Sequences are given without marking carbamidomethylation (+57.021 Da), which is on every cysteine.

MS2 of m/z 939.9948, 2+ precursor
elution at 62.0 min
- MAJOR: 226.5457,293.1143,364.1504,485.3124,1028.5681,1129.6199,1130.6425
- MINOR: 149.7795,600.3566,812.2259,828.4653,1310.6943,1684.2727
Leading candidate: YEAATTLTSLTQNPAAVK
Estimated probability: 0.90
Modified residues: none | Calculated monoisotopic mass: 1877.9735 Da | Mass error: +0.8 ppm | Intensity explained: 35% | Bond coverage: 6 of 17 | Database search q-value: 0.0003 | Measured neutral mass: 1877.975 Da
Peaks accounted for: b2 = 293.11, b3 = 364.15, y5 = 485.31, y8 = 828.47, y10 = 1028.57, y11 = 1129.62

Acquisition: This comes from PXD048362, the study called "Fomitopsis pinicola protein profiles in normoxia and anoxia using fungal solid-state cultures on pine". The sample originates from Fomitopsis pinicola. The digestion used trypsin. MS used: Orbitrap Exploris 480.